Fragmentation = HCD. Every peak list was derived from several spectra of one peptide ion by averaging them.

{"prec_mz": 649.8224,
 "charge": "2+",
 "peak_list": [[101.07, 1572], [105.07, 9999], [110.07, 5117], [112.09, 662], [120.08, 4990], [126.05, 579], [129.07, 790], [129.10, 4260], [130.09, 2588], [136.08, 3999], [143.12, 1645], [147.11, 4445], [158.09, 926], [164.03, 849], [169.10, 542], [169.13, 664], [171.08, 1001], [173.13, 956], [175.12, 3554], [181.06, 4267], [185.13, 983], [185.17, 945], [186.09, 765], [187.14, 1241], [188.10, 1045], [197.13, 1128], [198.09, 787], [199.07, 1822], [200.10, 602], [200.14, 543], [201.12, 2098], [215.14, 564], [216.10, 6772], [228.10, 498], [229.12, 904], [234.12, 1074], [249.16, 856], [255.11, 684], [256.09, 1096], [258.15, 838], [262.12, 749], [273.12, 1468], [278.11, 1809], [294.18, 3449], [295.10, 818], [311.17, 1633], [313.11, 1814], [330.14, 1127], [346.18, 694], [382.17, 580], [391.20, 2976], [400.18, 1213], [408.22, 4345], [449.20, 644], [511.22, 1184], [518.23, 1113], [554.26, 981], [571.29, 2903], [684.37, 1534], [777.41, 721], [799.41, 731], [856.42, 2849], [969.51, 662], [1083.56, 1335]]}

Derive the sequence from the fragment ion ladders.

The precursor, m/z 649.8224 with charge state 2+, has neutral mass 1297.630 Da.

Start at 19.018 (water plus a proton) and follow the y series from the C-terminus:
y1 147.11: +128.09 = K
y2 294.18: +147.07 = F
y3 408.22: +114.04 = N
y4 571.29: +163.07 = Y
y5 684.37: +113.08 = L/I
y6 799.41: +115.04 = D
y7 856.42: +57.01 = G
y8 969.51: +113.09 = L/I
y? 1083.56: +114.05 = a gap consistent with N, or G + G
Gap from the last y ion to MH+: 215.08 = a gap (could be N + T, or Q + S, in either order)

b series from the N-terminal end, starting value H+ (1.007):
b2 216.10: +215.09 = a gap (could be N + T, or Q + S, in either order)
b3 273.12: +57.02 = G
b4 330.14: +57.02 = G

Result: (215.09 Da)GGLGDLYNFK, incomplete where a mass is shown. L stands for leucine or isoleucine, which have the same mass.

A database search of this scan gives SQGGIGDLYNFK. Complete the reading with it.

SQ weighs 215.091, for the gap of 215.09.
Its calculated mass is 1297.630 Da, and the precursor gives 1297.630.

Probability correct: 99%
Explained peaks: [(101.07, "immonium Q"), (120.08, "immonium F"), (129.10, "y1-H2O"), (130.09, "y1-NH3"), (136.08, "immonium Y"), (147.11, "y1"), (158.09, "QG-CO internal"), (186.09, "QG internal"), (188.10, "a2"), (198.09, "b2-H2O"), (199.07, "b2-NH3"), (201.12, "DL-CO internal"), (216.10, "b2"), (229.12, "DL internal"), (234.12, "NF-CO internal"), (255.11, "b3-H2O"), (256.09, "b3-NH3"), (262.12, "NF internal"), (273.12, "b3"), (278.11, "YN internal"), (294.18, "y2"), (313.11, "b4-NH3"), (330.14, "b4"), (391.20, "y3-NH3"), (408.22, "y3"), (449.20, "GDLY internal"), (554.26, "y4-NH3"), (571.29, "y4"), (684.37, "y5"), (799.41, "y6"), (856.42, "y7"), (969.51, "y8"), (1083.56, "y10")]